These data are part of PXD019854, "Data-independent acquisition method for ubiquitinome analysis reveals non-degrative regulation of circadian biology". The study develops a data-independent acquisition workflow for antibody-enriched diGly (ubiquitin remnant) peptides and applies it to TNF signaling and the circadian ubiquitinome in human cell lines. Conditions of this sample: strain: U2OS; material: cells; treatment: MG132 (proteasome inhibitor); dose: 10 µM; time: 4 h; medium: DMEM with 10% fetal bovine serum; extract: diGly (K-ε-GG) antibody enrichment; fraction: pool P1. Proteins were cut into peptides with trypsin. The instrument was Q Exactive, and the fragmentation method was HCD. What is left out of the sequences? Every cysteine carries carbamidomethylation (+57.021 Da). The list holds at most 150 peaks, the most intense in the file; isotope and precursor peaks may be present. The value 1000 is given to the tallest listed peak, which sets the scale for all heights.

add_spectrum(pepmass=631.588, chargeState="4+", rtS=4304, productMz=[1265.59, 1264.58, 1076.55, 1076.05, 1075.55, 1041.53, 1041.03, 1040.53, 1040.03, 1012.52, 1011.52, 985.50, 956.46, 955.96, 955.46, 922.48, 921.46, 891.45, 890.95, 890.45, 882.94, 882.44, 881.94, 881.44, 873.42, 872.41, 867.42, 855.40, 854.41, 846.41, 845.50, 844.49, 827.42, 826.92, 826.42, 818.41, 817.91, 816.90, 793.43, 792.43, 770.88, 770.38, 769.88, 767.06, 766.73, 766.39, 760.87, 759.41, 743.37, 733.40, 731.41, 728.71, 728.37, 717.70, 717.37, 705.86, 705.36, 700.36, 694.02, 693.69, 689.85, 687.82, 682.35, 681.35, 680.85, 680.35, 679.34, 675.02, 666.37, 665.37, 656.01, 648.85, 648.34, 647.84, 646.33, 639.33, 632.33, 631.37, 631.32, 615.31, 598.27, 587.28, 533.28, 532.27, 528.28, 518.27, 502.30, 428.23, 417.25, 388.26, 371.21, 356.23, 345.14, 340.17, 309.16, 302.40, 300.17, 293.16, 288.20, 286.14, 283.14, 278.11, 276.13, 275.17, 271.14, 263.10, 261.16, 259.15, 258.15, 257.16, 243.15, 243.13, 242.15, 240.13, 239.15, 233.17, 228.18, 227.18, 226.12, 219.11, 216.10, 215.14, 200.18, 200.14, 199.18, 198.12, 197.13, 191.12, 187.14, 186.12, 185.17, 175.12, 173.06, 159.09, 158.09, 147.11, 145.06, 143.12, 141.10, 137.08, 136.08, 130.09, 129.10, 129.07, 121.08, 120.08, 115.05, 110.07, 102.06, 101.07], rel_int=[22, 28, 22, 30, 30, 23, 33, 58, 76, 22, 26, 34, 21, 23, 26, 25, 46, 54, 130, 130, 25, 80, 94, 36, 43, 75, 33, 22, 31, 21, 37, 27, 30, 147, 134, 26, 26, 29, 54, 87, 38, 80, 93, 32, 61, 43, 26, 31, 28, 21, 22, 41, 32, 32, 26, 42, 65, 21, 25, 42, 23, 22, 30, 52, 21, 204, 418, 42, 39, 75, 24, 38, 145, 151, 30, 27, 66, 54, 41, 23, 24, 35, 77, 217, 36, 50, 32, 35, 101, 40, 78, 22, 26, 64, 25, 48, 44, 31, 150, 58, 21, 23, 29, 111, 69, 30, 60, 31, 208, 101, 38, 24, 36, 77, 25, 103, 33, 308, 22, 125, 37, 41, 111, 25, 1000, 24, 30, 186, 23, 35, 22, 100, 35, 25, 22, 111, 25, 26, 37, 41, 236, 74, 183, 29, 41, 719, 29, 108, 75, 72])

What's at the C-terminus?
Residue: lysine (K).

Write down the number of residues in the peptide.
Residues: 21.

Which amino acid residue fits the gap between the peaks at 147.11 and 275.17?
Difference 128.06, in line with glutamine (Q) (residue mass 128.06).

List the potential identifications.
{"LIFAGK(+114.04)QLEDGRTLSDYNIQK": "99%"}

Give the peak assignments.
101.07 Q immonium | 102.06 E immonium | 120.08 F immonium | 121.08 F immonium isotope | 129.07 int AG | 129.10 y1-H2O | 130.09 y1-NH3 | 136.08 Y immonium | 137.08 Y immonium isotope | 145.06 int DG-CO | 147.11 y1 | 173.06 int DG | 187.14 int TL-CO | 191.12 int FA-CO | 197.13 int TL-H2O | 199.18 a2 | 200.18 a2 isotope | 215.14 int TL | 219.11 int FA | 227.18 b2 | 228.18 b2 isotope | 233.17 int IF-CO | 242.15 int QL | 243.13 int LE | 257.16 y2-H2O | 258.15 y2-NH3 | 259.15 y2-NH3 isotope | 261.16 int IF | 275.17 y2 | 276.13 int FAG | 278.11 int YN | 300.17 int GK(+114.04) | 356.23 b3-H2O | 371.21 int K(+114.04)Q | 388.26 y3 | 428.23 int GK(+114.04)Q | 502.30 b5 | 518.27 int FAGK(+114.04) | 532.27 y9-H2O^2 | 639.33 y11-NH3^2 | 647.84 y11^2 | 648.34 y11^2 isotope | 648.85 y11^2 2nd isotope | 665.37 y5 | 666.37 y5 isotope | 693.69 y17^3 | 694.02 y17^3 isotope | 705.36 y12^2 | 705.86 y12^2 isotope | 717.37 y18^3 | 717.70 y18^3 isotope | 760.87 y13-H2O^2 | 766.39 y19^3 | 766.73 y19^3 isotope | 767.06 y19^3 2nd isotope | 769.88 y13^2 | 770.38 y13^2 isotope | 770.88 y13^2 2nd isotope | 826.42 y14^2 | 826.92 y14^2 isotope | 827.42 y14^2 2nd isotope | 867.42 y7 | 881.44 y15-H2O^2 | 881.94 y15-NH3^2 | 882.44 y15-NH3^2 isotope | 882.94 y15-NH3^2 2nd isotope | 890.45 y15^2 | 890.95 y15^2 isotope | 891.45 y15^2 2nd isotope | 1011.52 b17^2 | 1040.03 y17^2 | 1040.53 y17^2 isotope | 1041.03 y17^2 2nd isotope | 1041.53 y17^2 3rd isotope | 1075.55 y18^2 | 1076.05 y18^2 isotope | 1076.55 y18^2 2nd isotope

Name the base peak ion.
m/z 199.18 is identified as a2, representing the first 2 residues (LI), charge 1+, minus CO.